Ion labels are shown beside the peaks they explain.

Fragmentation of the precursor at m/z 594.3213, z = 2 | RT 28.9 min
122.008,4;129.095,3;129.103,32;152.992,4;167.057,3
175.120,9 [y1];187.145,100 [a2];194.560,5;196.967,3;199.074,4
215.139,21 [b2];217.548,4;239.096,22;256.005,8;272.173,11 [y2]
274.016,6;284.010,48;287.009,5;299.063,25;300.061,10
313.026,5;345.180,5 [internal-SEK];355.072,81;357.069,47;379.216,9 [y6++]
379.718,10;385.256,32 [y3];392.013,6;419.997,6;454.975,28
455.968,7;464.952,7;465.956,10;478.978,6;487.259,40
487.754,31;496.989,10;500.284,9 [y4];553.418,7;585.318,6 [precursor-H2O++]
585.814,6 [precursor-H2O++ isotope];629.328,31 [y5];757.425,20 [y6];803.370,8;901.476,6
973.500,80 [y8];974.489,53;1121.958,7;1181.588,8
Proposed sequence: TISEKEDLPR
Probability correct: 99%
Chemical formula: C50H86N14O19
Mass error: +7.3 ppm
Backbone bonds with an ion: 7 of 9
Organism: Homo sapiens
Order not fixed by the main ion series: T1-I2, S3-E4

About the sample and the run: Taxonomy: Homo sapiens. Digestion enzyme: trypsin. Precursors were fragmented using HCD.